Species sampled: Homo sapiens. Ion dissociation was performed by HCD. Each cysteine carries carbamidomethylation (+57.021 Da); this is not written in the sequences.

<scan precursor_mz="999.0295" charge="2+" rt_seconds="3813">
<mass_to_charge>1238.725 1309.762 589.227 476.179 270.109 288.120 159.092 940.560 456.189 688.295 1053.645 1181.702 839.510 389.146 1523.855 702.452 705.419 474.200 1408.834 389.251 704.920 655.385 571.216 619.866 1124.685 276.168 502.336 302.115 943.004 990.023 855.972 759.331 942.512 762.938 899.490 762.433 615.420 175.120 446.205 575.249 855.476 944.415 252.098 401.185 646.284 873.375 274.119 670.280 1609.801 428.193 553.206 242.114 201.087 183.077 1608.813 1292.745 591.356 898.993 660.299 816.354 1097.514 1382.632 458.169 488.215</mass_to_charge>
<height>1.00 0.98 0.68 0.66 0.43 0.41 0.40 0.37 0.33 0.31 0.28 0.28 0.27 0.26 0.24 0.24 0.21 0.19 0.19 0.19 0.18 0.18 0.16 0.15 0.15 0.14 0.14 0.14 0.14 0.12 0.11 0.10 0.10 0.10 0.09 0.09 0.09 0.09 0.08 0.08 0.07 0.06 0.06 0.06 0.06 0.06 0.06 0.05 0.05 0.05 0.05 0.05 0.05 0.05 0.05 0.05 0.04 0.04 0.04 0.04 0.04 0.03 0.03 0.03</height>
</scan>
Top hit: (ac)-ASSWDVAGGALTHSLLLTR (prob. 99%)
Chemical formula: C88H141N25O28; Calculated mass: 1996.0378 Da; Error: +3.3 ppm; Cleavages seen: 18 of 18; Protein match: ATPase PAAT (PAAT, Q9H8K7); Neutral mass: 1996.044 Da; Order not shown by the fragments: none
Fragment ions: 159.092 immonium W | 175.120 y1 | 183.077 b2-H2O | 201.087 b2 | 270.109 b3-H2O | 274.119 internal-SW | 276.168 y2 | 288.120 b3 | 302.115 internal-WD | 389.146 internal-SWD | 389.251 y3 | 401.185 internal-WDV | 446.205 a4 | 456.189 b4-H2O | 474.200 b4 | 476.179 internal-SSWD | 488.215 internal-SWDV | 502.336 y4 | 571.216 b5-H2O | 589.227 b5 | 591.356 y11²⁺ | 615.420 y5 | 619.866 y12²⁺ | 655.385 y13²⁺ | 660.299 a6 | 670.280 b6-H2O | 688.295 b6 | 702.452 y6 | 704.920 y14²⁺ | 705.419 y14²⁺ iso1 | 759.331 b7 | 762.433 y15²⁺ | 762.938 y15²⁺ iso1 | 816.354 b8 | 839.510 y7 | 855.476 y16²⁺ | 855.972 y16²⁺ iso1 | 873.375 b9 | 898.993 y17²⁺ | 940.560 y8 | 942.512 y18²⁺ | 944.415 b10 | 990.023 parent-H2O²⁺ | 1053.645 y9 | 1124.685 y10 | 1181.702 y11 | 1238.725 y12 | 1292.745 y13-NH3 | 1309.762 y13 | 1382.632 b14 | 1408.834 y14 | 1523.855 y15 | 1608.813 b16